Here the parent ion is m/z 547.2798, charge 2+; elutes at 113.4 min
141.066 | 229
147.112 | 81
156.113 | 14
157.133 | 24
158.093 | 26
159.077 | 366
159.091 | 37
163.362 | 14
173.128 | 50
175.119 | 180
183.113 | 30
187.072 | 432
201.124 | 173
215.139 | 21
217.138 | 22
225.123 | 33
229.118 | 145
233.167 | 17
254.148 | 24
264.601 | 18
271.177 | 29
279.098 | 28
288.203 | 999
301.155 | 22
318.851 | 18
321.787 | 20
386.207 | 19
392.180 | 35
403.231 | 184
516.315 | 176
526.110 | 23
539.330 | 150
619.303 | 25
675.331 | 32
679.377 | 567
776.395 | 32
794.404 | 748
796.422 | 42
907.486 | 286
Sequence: GELDYLDLR, 50%; GELDYIDLR, 50%
I/L variants: identical fragment masses.
Peaks accounted for under the best match:
y1-NH3	158.093
a2	159.077
y1	175.119
b2	187.072
int. LD-CO	201.124
int. LD	229.118
y2-NH3	271.177
int. DY	279.098
y2	288.203
y3-NH3	386.207
int. LDY	392.180
y3	403.231
y4	516.315
y5	679.377
y6-H2O	776.395
y6	794.404
y7	907.486

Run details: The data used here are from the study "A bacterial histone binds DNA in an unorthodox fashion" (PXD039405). Sample details: organism: Bdellovibrio bacteriovorus; material: cells; extract: whole cell extract; method: Q Exactive, HCD, 120 min gradient. The proteins were cleaved with trypsin. MS2 fragmentation method: HCD.